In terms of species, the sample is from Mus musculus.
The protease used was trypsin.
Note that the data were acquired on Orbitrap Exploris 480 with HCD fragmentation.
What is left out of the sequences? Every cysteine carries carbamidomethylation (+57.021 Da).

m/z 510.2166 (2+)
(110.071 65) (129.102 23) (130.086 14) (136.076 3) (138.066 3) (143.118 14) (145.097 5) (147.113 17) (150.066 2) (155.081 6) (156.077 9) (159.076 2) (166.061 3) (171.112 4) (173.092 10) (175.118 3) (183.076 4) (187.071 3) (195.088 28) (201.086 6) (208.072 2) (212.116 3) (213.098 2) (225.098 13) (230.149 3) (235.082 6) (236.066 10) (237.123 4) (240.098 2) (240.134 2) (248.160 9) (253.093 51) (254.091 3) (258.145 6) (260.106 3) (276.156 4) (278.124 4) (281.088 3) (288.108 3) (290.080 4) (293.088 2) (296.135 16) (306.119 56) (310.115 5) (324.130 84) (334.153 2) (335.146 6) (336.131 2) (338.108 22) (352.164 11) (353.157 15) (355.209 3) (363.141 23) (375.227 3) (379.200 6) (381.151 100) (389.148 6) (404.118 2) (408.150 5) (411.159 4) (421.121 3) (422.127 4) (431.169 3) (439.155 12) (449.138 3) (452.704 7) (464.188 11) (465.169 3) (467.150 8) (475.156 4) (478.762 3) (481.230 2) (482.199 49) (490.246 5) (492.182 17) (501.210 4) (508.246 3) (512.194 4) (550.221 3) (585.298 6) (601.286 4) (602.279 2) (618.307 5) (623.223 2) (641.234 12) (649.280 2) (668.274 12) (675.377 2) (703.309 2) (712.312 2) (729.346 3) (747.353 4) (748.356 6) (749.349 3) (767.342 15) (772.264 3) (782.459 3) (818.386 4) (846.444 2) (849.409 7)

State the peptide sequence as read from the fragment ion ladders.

The uncharged mass of the precursor at m/z 510.2166 (2+) is 1018.419 Da.

From a start of water plus a proton (19.018), the y ions read from the C-terminal end:
y1 147.113: +128.095 = K
y2 248.160: +101.047 = T
y3 379.200: +131.040 = M
y4 508.246: +129.046 = E
y5 668.274: +160.028 = C(+57.02)
y6 767.342: +99.068 = V
Delta (MH+ - last y): 252.08 = tentatively D + H, order unknown

The b ions, taken from the N-terminus, build up from a proton (1.007):
b2 253.093: +252.086 = tentatively D + H, order unknown
b3 352.164: +99.071 = V
b4 512.194: +160.030 = C(+57.02)
b5 641.234: +129.040 = E
From the end of the b ladder to the whole peptide (MH+, less water): 360.18 = a gap, not read here

Result: [252.086 Da]VCEMTK, incomplete where a mass is shown.

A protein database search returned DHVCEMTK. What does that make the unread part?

The gap of 252.086 is DH, calculated 252.086.
Whole peptide: calculated 1018.421 Da, measured 1018.419.

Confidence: 0.99
Explained peaks: 110.071 imm(H), 129.102 y1-H2O, 130.086 y1-NH3, 147.113 y1, 225.098 a2, 230.149 y2-H2O, 235.082 b2-H2O, 248.160 y2, 253.093 b2, 334.153 b3-H2O, 352.164 b3, 379.200 y3, 389.148 int VCE, 421.121 int CEM, 452.704 y7++, 501.210 prec-H2O++, 508.246 y4, 512.194 b4, 623.223 b5-H2O, 641.234 b5, 668.274 y5, 767.342 y6